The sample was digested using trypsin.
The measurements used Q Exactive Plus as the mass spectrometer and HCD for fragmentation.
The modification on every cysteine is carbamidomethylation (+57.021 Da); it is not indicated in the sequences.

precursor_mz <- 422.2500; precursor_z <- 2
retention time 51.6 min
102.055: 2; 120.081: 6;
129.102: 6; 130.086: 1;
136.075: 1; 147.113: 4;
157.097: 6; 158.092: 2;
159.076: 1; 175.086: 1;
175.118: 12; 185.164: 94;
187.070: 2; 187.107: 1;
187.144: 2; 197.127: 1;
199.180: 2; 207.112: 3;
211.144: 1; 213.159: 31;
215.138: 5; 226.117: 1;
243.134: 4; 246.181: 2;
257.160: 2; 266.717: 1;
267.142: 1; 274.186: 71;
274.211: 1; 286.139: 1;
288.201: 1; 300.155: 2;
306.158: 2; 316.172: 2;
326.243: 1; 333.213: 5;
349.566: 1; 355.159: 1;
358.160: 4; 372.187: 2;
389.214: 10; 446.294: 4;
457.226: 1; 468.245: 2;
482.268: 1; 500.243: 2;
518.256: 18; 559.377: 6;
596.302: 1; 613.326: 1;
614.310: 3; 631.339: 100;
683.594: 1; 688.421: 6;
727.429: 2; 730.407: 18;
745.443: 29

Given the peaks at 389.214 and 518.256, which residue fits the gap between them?
Subtraction gives 129.042, which matches the residue mass of glutamate (E) (129.043).

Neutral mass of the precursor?
842.485 Da, the result of (m/z minus 1.00728) times 2.

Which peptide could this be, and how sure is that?
LVLEDVR, 99%

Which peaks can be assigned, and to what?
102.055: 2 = immonium E; 120.081: 6 = ?;
129.102: 6 = ?; 130.086: 1 = ?;
136.075: 1 = ?; 147.113: 4 = ?;
157.097: 6 = ?; 158.092: 2 = y(1)-NH3;
159.076: 1 = ?; 175.086: 1 = ?;
175.118: 12 = y(1); 185.164: 94 = a(2);
187.070: 2 = ?; 187.107: 1 = ?;
187.144: 2 = ?; 197.127: 1 = ?;
199.180: 2 = ?; 207.112: 3 = ?;
211.144: 1 = ?; 213.159: 31 = b(2);
215.138: 5 = int LE-CO; 226.117: 1 = ?;
243.134: 4 = int LE; 246.181: 2 = ?;
257.160: 2 = y(2)-NH3; 266.717: 1 = ?;
267.142: 1 = ?; 274.186: 71 = y(2);
274.211: 1 = ?; 286.139: 1 = ?;
288.201: 1 = ?; 300.155: 2 = ?;
306.158: 2 = ?; 316.172: 2 = y(5)++;
326.243: 1 = b(3); 333.213: 5 = ?;
349.566: 1 = ?; 355.159: 1 = ?;
358.160: 4 = int LED; 372.187: 2 = y(3)-NH3;
389.214: 10 = y(3); 446.294: 4 = ?;
457.226: 1 = int VLED; 468.245: 2 = ?;
482.268: 1 = ?; 500.243: 2 = y(4)-H2O;
518.256: 18 = y(4); 559.377: 6 = ?;
596.302: 1 = ?; 613.326: 1 = y(5)-H2O;
614.310: 3 = y(5)-NH3; 631.339: 100 = y(5);
683.594: 1 = ?; 688.421: 6 = ?;
727.429: 2 = ?; 730.407: 18 = y(6);
745.443: 29 = ?
Further peaks fit a co-eluting peptide: VGELLSVK (2+, m/z 422.76): y(1) 147.113, b(2) 157.097, y(2) 246.181, b(3) 286.139, y(3) 333.213, y(4) 446.294, y(5) 559.377, y(6) 688.421, y(7) 745.443